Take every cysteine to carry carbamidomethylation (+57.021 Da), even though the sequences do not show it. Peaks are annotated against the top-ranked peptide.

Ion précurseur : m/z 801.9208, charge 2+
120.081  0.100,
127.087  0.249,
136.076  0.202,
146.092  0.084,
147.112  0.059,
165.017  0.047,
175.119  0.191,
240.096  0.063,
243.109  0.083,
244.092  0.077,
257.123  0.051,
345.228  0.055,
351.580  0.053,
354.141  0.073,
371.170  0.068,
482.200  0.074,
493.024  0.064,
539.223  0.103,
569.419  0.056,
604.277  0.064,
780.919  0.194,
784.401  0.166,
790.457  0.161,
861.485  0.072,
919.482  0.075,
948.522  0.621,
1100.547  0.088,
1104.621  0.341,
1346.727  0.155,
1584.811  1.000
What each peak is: {"y1 +R": 175.119, "y3 +GL": 345.228, "y7": 790.457, "y8 +A": 861.485, "y9 +S": 948.522, "y11 +GV": 1104.621, "y13 +NQ": 1346.727, "b2 +QQ": 257.123, "b3 +N": 371.170, "b2-NH3": 240.096, "b3-NH3": 354.141, "b4-NH3": 482.200, "b5-NH3": 539.223, "internal QN": 243.109, "imm F": 120.081}
Candidate peptides:
- QQNQGVSAALNFGLR: confident, 99%
PTMs: none
Chemical formula: C68H111N23O22
Calculated monoisotopic mass: 1601.8274 Da
Explained intensity: 47%
Bonds covered: 8 of 14
Observed mass: 1601.827 Da
Stretches of unproven order: G5-V6, A9-F12, G13-L14

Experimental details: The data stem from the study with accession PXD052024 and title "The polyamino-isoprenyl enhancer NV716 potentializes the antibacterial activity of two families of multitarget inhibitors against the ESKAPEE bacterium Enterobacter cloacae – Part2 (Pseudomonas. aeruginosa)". Derived from Pseudomonas aeruginosa BWHPSA046. Recorded for this sample: strain: PAO1; material: total cell lysate; extract: streptavidin enrichment of desthiobiotin-clicked proteins. Proteolytic enzyme: trypsin. The data come from Q Exactive Plus. Fragment m/z values are singly charged equivalents where a charge could be assigned, and as recorded otherwise.